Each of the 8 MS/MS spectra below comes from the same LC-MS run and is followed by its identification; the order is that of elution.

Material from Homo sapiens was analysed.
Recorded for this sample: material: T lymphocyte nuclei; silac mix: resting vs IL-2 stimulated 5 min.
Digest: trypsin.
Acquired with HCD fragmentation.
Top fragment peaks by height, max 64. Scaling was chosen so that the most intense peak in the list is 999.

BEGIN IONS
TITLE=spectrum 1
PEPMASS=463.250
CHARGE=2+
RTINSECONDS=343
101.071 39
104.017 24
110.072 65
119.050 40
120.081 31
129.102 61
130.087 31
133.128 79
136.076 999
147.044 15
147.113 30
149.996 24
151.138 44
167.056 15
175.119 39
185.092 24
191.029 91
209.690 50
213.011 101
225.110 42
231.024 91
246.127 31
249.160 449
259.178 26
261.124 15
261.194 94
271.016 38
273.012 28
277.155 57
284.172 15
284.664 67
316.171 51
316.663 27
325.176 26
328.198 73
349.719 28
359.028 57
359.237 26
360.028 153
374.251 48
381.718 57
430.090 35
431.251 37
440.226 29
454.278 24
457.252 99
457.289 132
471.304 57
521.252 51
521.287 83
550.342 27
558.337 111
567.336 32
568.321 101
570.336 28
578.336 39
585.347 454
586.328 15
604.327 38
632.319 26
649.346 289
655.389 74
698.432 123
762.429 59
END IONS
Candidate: YLQM[Oxidation]ARK, probability 0.99
PTMs: oxidation on M4 | Molecular formula: C40H68N12O11S | Monoisotopic mass: 924.4851 Da | Stretches of unproven order: A5-R6
Interpreted peaks:
* 136.076 = imm Y
* 585.347 = y5-64
* 249.160 = a2
* 649.346 = y5
* 457.289 = y4-64
* 698.432 = y6-64
* 521.287 = y4
* 129.102 = y1-18
* 762.429 = y6
* 381.718 = y6^2
* 277.155 = b2
* 374.251 = y3
* 101.071 = imm Q
* 431.251 = precursor-64^2
* 130.087 = y1-17
* 147.113 = y1
* 349.719 = y6-64^2
* 316.663 = y5-17^2
* 632.319 = y5-17
* 325.176 = y5^2

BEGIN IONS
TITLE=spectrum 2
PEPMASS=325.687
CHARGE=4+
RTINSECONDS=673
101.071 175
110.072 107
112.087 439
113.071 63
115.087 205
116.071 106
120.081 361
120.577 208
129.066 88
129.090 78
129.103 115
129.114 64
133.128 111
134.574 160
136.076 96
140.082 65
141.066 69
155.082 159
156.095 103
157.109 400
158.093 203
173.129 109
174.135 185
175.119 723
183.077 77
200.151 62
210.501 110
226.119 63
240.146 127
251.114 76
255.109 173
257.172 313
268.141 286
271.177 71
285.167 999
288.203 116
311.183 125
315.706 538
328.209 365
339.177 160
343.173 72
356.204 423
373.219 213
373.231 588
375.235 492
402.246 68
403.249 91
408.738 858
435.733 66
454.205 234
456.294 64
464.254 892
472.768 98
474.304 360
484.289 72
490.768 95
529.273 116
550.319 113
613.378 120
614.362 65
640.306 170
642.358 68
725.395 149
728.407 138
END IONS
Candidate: RQAQADRVSLR, probability 0.99
PTMs: none | Molecular formula: C52H94N22O17 | Monoisotopic mass: 1298.7167 Da | Stretches of unproven order: R1-Q2
Interpreted peaks:
* 285.167 = b2
* 464.254 = y8-17^2
* 408.738 = y7^2
* 175.119 = y1
* 315.706 = y5^2
* 375.235 = y3
* 112.087 = imm R-17
* 356.204 = b3
* 157.109 = y1-18
* 328.209 = a3
* 474.304 = y4
* 257.172 = a2
* 268.141 = b2-17
* 373.219 = y6^2
* 158.093 = y1-17
* 101.071 = imm Q
* 339.177 = b3-17
* 134.574 = b2-17^2
* 728.407 = y6-17
* 613.378 = y5-17
* 288.203 = y2
* 472.768 = y8^2
* 343.173 = internal ADR
* 271.177 = y2-17
* 456.294 = y4-18
* 129.114 = a1

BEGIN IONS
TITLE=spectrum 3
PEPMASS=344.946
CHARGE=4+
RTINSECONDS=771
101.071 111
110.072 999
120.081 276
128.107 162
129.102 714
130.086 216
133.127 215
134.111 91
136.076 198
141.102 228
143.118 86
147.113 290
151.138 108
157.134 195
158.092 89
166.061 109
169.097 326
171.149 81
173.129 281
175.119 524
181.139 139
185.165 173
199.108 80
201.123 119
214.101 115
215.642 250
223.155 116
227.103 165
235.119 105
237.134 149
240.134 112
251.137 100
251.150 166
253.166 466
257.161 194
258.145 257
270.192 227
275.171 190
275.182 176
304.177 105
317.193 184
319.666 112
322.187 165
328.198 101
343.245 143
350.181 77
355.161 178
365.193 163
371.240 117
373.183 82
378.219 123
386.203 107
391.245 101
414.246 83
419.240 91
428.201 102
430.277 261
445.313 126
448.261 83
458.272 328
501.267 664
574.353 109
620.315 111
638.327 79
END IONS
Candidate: LRTSPALHPEQK, probability 0.99
PTMs: none | Molecular formula: C60H101N19O18 | Monoisotopic mass: 1375.7572 Da | Stretches of unproven order: L1-R2, P5-L7, P9-E10
Interpreted peaks:
* 110.072 = imm H
* 129.102 = y1-18
* 501.267 = y4
* 253.166 = b2-17
* 458.272 = b4
* 147.113 = y1
* 430.277 = a4
* 258.145 = y2-17
* 270.192 = b2
* 130.086 = y1-17
* 257.161 = y2-18
* 275.171 = y2
* 355.161 = internal PEQ
* 322.187 = internal ALH
* 343.245 = a3
* 371.240 = b3
* 319.666 = y5^2
* 620.315 = y5-18
* 101.071 = imm Q
* 386.203 = y3-18
* 251.137 = y4^2
* 419.240 = internal PALH
* 638.327 = y5

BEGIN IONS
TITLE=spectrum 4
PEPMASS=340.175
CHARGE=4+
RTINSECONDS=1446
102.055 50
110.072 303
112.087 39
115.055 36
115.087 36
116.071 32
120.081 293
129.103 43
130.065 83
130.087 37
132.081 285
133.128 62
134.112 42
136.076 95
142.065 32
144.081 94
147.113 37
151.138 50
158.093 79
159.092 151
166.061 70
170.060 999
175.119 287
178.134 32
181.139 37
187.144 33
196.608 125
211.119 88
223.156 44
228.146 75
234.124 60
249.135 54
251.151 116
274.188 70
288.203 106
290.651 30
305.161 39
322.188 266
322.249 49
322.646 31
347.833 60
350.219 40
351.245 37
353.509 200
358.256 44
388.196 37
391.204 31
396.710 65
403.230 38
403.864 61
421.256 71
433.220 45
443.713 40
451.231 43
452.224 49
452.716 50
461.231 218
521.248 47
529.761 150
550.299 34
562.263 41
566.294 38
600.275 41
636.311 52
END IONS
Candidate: WLHERGQEFR, probability 0.99
PTMs: none | Molecular formula: C61H88N20O16 | Monoisotopic mass: 1356.6687 Da | Stretches of unproven order: G6-Q7
Interpreted peaks:
* 110.072 = imm H
* 120.081 = imm F
* 175.119 = y1
* 322.188 = y2
* 461.231 = y7^2
* 353.509 = y8^3
* 159.092 = imm W
* 529.761 = y8^2
* 251.151 = internal LH
* 158.093 = y1-17
* 396.710 = y6^2
* 636.311 = y5
* 452.716 = y7-17^2
* 102.055 = imm E
* 452.224 = y7-18^2
* 521.248 = y8-17^2
* 433.220 = y3-18
* 223.156 = internal LH-28
* 451.231 = y3
* 562.263 = y4-17
* 305.161 = y2-17
* 112.087 = imm R-17
* 388.196 = y6-17^2
* 391.204 = y9^3

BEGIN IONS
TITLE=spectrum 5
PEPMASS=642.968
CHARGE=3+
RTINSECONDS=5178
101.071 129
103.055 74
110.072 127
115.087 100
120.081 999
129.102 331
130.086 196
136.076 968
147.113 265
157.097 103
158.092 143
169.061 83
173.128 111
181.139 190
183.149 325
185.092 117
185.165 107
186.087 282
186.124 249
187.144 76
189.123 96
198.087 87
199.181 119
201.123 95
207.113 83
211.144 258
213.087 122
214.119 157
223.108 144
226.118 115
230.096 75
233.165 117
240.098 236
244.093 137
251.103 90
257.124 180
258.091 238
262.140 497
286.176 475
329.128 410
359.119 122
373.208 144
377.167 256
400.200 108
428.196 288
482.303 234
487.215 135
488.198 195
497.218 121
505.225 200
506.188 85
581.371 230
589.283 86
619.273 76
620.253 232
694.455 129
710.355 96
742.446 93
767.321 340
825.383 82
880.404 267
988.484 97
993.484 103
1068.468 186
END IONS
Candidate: NAAPC[Carbamidomethyl]AVSYLLFDQN[Deamidated]DK, probability 0.99
PTMs: carbamidomethylation on C5 and deamidation on N15 | Molecular formula: C84H127N21O29S | Monoisotopic mass: 1925.8829 Da | Stretches of unproven order: N1-A2, P4-Y9
Interpreted peaks:
* 120.081 = imm F
* 136.076 = imm Y
* 262.140 = y2
* 329.128 = internal APC[Carbamidomethyl]
* 767.321 = y6
* 129.102 = y1-18
* 428.196 = internal PC[Carbamidomethyl]AV
* 186.087 = b2
* 880.404 = y7
* 147.113 = y1
* 377.167 = y3
* 258.091 = internal PC[Carbamidomethyl]
* 240.098 = b3-17
* 620.253 = y5
* 505.225 = y4
* 130.086 = y1-17
* 488.198 = y4-17
* 257.124 = b3
* 223.108 = internal SY-28
* 158.092 = a2
* 244.093 = internal DQ
* 487.215 = y4-18
* 101.071 = imm Q
* 359.119 = internal DQN[Deamidated]
* 993.484 = y8
* 251.103 = internal SY
* 506.188 = internal FDQN[Deamidated]
* 169.061 = b2-17
* 230.096 = internal PC[Carbamidomethyl]-28

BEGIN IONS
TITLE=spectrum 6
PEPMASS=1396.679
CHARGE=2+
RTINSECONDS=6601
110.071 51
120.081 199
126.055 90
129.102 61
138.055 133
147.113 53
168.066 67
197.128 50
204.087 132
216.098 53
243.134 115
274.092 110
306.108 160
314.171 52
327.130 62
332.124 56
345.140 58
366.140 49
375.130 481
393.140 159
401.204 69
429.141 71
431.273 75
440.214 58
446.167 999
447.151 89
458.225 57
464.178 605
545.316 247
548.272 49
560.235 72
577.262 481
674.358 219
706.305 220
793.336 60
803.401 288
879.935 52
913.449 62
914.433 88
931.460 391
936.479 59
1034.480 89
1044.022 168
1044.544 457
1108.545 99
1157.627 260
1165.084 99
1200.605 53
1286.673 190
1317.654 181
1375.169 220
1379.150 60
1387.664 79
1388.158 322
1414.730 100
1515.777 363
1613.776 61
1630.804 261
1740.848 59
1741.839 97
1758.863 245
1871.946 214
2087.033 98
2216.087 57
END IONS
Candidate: [Carbamyl]-DFSALESQLQDTQELLQEENRQK, probability 0.90
PTMs: carbamylation on the N-terminus | Molecular formula: C116H186N34O46 | Monoisotopic mass: 2791.3260 Da | Stretches of unproven order: R21-Q22
Interpreted peaks:
* 446.167 = b4-18
* 464.178 = b4
* 577.262 = b5
* 375.130 = b3-18
* 1044.544 = y8
* 931.460 = y7
* 1515.777 = y12
* 1388.158 = precursor-17^2
* 803.401 = y6
* 1630.804 = y13
* 1157.627 = y9
* 545.316 = y4
* 1758.863 = y14
* 706.305 = b6
* 674.358 = y5
* 1871.946 = y15
* 120.081 = imm F
* 1286.673 = y10
* 1317.654 = y22^2
* 1044.022 = y17^2
* 306.108 = b2
* 393.140 = b3
* 243.134 = internal LE
* 1414.730 = y11
* 1165.084 = y19^2
* 1108.545 = y18^2
* 2087.033 = y17
* 1741.839 = y14-17
* 1034.480 = b9
* 914.433 = y7-17
* 1387.664 = precursor-18^2
* 431.273 = y3
* 401.204 = internal SALE
* 327.130 = internal ESQ-18
* 913.449 = y7-18
* 1613.776 = y13-17
* 129.102 = y1-18
* 793.336 = b7
* 936.479 = y15^2
* 1740.848 = y14-18
* 345.140 = internal ESQ
* 458.225 = internal LESQ
* 2216.087 = y18
* 147.113 = y1
* 1200.605 = y20^2
* 216.098 = internal SQ
* 314.171 = internal ALE
* 879.935 = y14^2

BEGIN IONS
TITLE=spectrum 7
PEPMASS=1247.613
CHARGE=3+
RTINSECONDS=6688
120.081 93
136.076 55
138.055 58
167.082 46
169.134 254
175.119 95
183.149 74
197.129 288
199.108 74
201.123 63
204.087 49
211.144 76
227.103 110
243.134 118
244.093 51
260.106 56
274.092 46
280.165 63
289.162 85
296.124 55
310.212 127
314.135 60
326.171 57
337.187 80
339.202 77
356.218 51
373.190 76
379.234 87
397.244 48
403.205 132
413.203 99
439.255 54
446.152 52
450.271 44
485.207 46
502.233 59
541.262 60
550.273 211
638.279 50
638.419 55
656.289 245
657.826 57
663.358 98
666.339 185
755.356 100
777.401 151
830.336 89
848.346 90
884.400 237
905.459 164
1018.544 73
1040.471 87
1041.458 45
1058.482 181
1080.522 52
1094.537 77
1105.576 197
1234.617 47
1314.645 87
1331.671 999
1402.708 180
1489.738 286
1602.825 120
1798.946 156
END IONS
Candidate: QMLESSGDPLPLSDQDVEPVLSAPESLQNLFNNR isolated at M+1, probability 0.90
PTMs: none | Molecular formula: C160H255N43O58S | Monoisotopic mass: 3738.8047 Da | Stretches of unproven order: Q1-M2, S5-D8, P9-L10, P11-E18, P19-V20
Interpreted peaks:
* 1331.671 = y11
* 197.129 = internal PV
* 1489.738 = y13
* 169.134 = internal PV-28
* 656.289 = internal PLSDQD
* 550.273 = y4
* 1105.576 = y9
* 666.339 = y11^2
* 1058.482 = b10
* 1402.708 = y12
* 905.459 = y7
* 1798.946 = y16
* 777.401 = y6
* 403.205 = y3
* 310.212 = internal PVL
* 1602.825 = y14
* 243.134 = internal LE
* 227.103 = internal EP
* 413.203 = internal PLSD
* 663.358 = y5
* 175.119 = y1
* 120.081 = imm F
* 848.346 = b8
* 830.336 = b8-18
* 1040.471 = b10-18
* 1314.645 = y11-17
* 289.162 = y2
* 211.144 = internal PL
* 373.190 = b3
* 183.149 = internal PL-28
* 199.108 = internal EP-28
* 1018.544 = y8
* 201.123 = internal LS
* 314.135 = internal PES
* 541.262 = internal PLSDQ
* 502.233 = b4
* 326.171 = internal DPL
* 657.826 = y11-17^2
* 260.106 = b2
* 296.124 = internal PES-18
* 439.255 = internal EPVL
* 446.152 = internal SDQD
* 244.093 = internal DQ
* 397.244 = internal PVLS
* 1234.617 = y10
* 485.207 = b4-17
* 1041.458 = b10-17

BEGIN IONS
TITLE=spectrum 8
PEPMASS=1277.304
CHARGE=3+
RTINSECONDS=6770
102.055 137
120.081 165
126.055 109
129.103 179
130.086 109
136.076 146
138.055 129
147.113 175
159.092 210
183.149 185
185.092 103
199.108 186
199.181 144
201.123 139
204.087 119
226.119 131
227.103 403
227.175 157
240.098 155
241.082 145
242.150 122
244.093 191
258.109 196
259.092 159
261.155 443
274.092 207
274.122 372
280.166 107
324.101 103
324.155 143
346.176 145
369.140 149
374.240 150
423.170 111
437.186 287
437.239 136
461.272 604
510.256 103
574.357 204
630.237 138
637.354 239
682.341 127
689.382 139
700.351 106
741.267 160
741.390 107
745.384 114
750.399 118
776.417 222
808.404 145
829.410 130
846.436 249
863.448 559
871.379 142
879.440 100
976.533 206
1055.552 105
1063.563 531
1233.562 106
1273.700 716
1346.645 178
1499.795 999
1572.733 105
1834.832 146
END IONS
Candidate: LLSAAENFLEEEIIQEQENEPEPLSLSSDISLNK isolated at M+1, probability 0.90
PTMs: none | Molecular formula: C166H266N40O63 | Monoisotopic mass: 3827.8840 Da | Stretches of unproven order: S3-F8, L9-E12, I13-E20, P21-E22, P23-L24
Interpreted peaks:
* 1499.795 = y14
* 1273.700 = y12
* 461.272 = y4
* 863.448 = y8
* 1063.563 = y10
* 261.155 = y2
* 227.103 = internal EP
* 846.436 = b8
* 637.354 = y12^2
* 776.417 = y7
* 976.533 = y9
* 574.357 = y5
* 258.109 = internal QE
* 244.093 = internal EN
* 199.108 = internal EP-28
* 129.103 = y1-18
* 1346.645 = b12
* 147.113 = y1
* 120.081 = imm F
* 259.092 = internal EE
* 227.175 = b2
* 240.098 = internal QE-18
* 374.240 = y3
* 241.082 = internal EE-18
* 199.181 = a2
* 324.155 = internal PEP
* 201.123 = internal LS
* 689.382 = y6
* 102.055 = imm E
* 437.239 = internal PEPL
* 829.410 = b8-17
* 682.341 = b7-17
* 242.150 = internal IQ
* 750.399 = y14^2
* 130.086 = y1-17
* 741.390 = y14-18^2